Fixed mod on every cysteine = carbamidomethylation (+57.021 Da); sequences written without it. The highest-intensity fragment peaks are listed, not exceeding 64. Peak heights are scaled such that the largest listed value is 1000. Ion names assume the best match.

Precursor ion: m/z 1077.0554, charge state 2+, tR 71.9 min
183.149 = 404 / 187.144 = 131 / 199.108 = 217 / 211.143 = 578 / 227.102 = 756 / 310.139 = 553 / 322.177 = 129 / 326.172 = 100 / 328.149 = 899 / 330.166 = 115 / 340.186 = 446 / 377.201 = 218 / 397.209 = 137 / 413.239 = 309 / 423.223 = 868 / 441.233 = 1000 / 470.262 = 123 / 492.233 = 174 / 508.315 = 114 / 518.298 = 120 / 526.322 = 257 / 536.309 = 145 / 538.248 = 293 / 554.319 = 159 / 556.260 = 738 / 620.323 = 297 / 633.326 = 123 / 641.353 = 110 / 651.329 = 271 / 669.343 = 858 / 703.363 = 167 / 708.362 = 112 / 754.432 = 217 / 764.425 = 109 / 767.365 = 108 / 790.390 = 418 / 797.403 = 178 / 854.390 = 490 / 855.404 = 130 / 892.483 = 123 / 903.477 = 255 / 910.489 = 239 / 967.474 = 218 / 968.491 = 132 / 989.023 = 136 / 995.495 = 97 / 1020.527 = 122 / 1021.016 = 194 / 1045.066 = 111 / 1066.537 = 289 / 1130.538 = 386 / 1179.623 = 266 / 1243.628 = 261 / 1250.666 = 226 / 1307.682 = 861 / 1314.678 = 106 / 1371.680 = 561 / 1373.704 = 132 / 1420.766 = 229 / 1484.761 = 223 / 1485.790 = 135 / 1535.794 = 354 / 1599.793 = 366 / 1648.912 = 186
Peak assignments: 183.149 = a2; 199.108 = int PE-28; 211.143 = b2; 227.102 = int PE; 310.139 = int PET-18; 322.177 = b3-18; 328.149 = int PET; 330.166 = int TID; 340.186 = b3; 377.201 = y3; 413.239 = a4; 423.223 = b4-18; 441.233 = b4; 492.233 = y4; 526.322 = a5; 536.309 = b5-18; 554.319 = b5; 556.260 = int PETID; 620.323 = y5; 641.353 = a6; 651.329 = b6-18; 669.343 = b6; 703.363 = y6-64; 764.425 = b7-18; 767.365 = y6; 790.390 = y7-64; 854.390 = y7; 892.483 = b9-18; 903.477 = y8-64; 910.489 = b9; 967.474 = y8; 995.495 = b18-17^2; 1066.537 = y9-64; 1130.538 = y9; 1179.623 = y10-64; 1243.628 = y10; 1250.666 = y11-64; 1307.682 = y12-64; 1371.680 = y12; 1420.766 = y13-64; 1484.761 = y13; 1535.794 = y14-64; 1599.793 = y14
Candidates:
* LPETIDLGALYLSM[Oxidation]KDTEK, confident, 99%
Modified residues: oxidation on M14
Formula: C95H157N21O33S
Precursor mass error: -0.5 ppm
Bond coverage: 14 of 18
Organism: Homo sapiens
Measured neutral mass: 2152.096 Da
Residues whose order the peaks leave open: L1-P2, G8-A9, T17-K19

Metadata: Material from Homo sapiens was analysed. Conditions of this sample: clinical group: histologically normal; time: adult; material: platelets; extract: SDS-PAGE gel protein fractionation; method: gel fractionation, LTQ Orbitrap Elite; fraction: 13. Digestion enzyme: trypsin. Peptides were fragmented with HCD.